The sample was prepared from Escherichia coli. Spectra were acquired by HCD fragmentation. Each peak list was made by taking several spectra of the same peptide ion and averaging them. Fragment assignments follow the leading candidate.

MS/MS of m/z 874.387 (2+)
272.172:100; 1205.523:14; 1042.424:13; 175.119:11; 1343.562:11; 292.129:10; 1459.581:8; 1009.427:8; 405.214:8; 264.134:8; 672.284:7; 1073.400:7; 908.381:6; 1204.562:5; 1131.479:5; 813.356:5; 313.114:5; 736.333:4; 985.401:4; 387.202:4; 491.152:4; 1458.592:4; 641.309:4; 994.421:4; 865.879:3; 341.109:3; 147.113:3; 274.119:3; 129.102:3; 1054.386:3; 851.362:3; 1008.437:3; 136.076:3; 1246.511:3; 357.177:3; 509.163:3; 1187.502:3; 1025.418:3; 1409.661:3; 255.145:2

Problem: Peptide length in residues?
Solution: 15 residues.

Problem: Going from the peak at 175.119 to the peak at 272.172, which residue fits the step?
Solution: With a residue mass of 97.053, proline (P) matches the gap of 97.053.

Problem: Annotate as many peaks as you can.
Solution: y1 +R at 175.119; y2 +P at 272.172; y3 +D at 387.202; y9 at 994.421; y10 +H at 1131.479; y12 +PN(+0.98) at 1343.562; y12^2 at 672.284; b2 +QY at 292.129; b3 +L at 405.214; y2-NH3 at 255.145; b2-H2O at 274.119; b7-NH3 at 851.362; b13-H2O at 1458.592; b13-NH3 at 1459.581; a2 at 264.134; p-NH3^2 at 865.879; Imm-Y at 136.076

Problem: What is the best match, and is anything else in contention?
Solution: QYLPN(+0.98)HNAGSYDDPR 99%

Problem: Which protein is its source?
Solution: Polyamine aminopropyltransferase (speE, P09158), residues 119 to 133.

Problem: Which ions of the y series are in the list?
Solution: y1, y2, y3, y9, y10 and y12.